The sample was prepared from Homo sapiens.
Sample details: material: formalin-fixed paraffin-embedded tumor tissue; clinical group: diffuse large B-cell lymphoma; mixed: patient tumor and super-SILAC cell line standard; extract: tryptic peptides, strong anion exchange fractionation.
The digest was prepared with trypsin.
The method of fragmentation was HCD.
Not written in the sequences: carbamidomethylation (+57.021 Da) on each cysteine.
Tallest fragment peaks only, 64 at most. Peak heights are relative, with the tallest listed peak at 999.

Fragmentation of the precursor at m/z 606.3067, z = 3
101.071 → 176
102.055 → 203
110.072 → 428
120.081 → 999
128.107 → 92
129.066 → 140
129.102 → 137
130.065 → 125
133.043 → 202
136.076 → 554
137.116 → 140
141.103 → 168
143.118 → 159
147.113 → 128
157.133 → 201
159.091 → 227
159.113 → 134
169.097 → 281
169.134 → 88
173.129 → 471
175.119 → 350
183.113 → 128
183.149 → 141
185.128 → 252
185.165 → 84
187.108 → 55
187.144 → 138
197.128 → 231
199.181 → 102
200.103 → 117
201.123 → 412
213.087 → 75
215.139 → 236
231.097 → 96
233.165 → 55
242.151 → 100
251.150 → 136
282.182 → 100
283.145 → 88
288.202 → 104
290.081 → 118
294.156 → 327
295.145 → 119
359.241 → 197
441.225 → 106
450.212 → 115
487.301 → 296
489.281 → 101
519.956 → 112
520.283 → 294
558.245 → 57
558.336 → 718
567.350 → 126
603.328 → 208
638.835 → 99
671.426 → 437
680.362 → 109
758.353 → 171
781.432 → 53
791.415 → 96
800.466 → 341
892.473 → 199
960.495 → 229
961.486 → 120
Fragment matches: y5 (558.336), a2 (173.129), y6 (671.426), b2 (201.123), y1 (175.119), y7 (800.466), y4 (487.301), y8 (960.495), imm(W) (159.091), imm(E) (102.055), imm(C(cam)) (133.043), y3 (359.241), imm(Q) (101.071), b7 (758.353), b2-H2O (183.113), y2 (288.202)
Leading candidate: VTWDGAQVCELAQALR
Probability: 0.99
Formula: C78H125N23O25S | Monoisotopic mass: 1815.8938 Da | Mass error: +2.5 ppm | Share of listed intensity explained: 36% | Bonds covered: 10 of 15 | Protein's organism: Homo sapiens | Measured neutral mass: 1815.898 Da